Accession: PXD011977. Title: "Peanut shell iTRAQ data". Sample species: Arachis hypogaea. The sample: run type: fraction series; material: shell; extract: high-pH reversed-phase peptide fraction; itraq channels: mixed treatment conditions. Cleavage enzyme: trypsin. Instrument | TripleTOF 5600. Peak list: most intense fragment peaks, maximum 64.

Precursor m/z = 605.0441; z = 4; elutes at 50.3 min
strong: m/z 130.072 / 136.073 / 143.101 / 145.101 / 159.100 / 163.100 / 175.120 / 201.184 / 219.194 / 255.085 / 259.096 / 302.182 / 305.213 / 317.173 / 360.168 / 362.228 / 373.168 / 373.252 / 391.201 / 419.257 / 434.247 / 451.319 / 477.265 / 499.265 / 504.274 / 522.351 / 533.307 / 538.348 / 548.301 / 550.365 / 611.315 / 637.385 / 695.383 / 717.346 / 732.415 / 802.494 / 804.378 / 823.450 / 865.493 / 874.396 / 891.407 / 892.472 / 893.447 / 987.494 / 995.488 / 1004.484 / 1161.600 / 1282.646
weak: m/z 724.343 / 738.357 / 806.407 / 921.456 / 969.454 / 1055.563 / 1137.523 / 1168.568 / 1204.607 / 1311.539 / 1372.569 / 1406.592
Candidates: {"[iTRAQ8plex]-GDAFQSFGVSLLSSNDDVVR": "99%"}
Modifications: an iTRAQ 8-plex tag on the N-terminus
Calculated monoisotopic mass: 2416.2177 Da
Matched intensity: 26%
Bond coverage: 10 of 19
Species: Arachis hypogaea
Order not shown by the fragments: F4-V9, S10-L11, N15-D17
Peak assignments: 175.120 -> y1 | 362.228 -> b1 | 373.252 -> y3 | 477.265 -> b2 | 548.301 -> b3 | 717.346 -> y6 | 804.378 -> y7 | 806.407 -> b5-NH3 | 874.396 -> y8-NH3 | 891.407 -> y8 | 1004.484 -> y9 | 1204.607 -> y11 | 1282.646 -> b10-H2O